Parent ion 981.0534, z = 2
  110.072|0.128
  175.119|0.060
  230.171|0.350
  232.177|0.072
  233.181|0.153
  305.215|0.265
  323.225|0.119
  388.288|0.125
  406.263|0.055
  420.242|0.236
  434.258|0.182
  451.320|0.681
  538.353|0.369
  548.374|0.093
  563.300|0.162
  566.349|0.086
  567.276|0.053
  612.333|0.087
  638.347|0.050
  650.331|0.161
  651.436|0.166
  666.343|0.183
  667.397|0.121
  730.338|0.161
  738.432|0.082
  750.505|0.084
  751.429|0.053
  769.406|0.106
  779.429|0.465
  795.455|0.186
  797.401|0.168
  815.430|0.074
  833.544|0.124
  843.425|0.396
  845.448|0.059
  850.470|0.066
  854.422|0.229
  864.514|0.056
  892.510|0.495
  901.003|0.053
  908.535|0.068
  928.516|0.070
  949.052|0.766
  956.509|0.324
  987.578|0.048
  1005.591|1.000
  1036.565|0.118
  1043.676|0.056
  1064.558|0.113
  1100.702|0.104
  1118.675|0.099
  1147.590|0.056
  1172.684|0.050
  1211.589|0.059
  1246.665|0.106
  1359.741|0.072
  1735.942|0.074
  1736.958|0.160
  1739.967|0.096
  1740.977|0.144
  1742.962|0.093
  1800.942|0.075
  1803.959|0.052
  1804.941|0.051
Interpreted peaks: y1 +K(+304.21) at 451.320, y2 +S at 538.353, y3 +I at 651.436, y4 +V at 750.505, b1 +(+304.21)-E at 434.258, b2 +E at 563.300, b3 +S at 650.331, b4 +F at 797.401, b5 +G at 854.422, b7 +PI at 1064.558, b8 +M(+15.99) at 1211.589, y5-CH4SO at 833.544, y7-CH4SO at 1043.676, y8-CH4SO at 1100.702, b8-CH4SO at 1147.590, b9-CH4SO at 1246.665, b10-CH4SO at 1359.741, a1 at 406.263, a4 at 769.406, a7 at 1036.565, prec-CH4SO++ at 949.052, whole tag at 305.215
Rank 1: (+304.21)-EESFGPIM(+15.99)VISK(+304.21) 99%
Modifications: a TMTpro tag on the N-terminus, oxidation on M8 and a TMTpro tag on K12
Formula: C76[13C]14H147N15[15N]4O26S
Calculated monoisotopic mass: 1960.0836 Da
Precursor mass error: +4.4 ppm
Share of listed intensity explained: 39%
Bonds covered: 10 of 11
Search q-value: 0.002
From protein: Mitochondrial 10-formyltetrahydrofolate dehydrogenase (ALDH1L2, Q3SY69)
Species: Homo sapiens
Apparently also in the isolation window: (+304.21)-DM(+15.99)YLIPLGATDK(+304.21), 2+, precursor 981.05. Ions: y2 at 566.349, b2 at 567.276, y3 at 667.397, b3 at 730.338, y4 at 738.432, y5 at 795.455, b4 at 843.425, y6 at 908.535, b5 at 956.509, y7 at 1005.591, y8 at 1118.675

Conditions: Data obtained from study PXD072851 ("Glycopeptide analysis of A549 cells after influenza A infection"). Digest: trypsin. MS2 fragmentation method: HCD.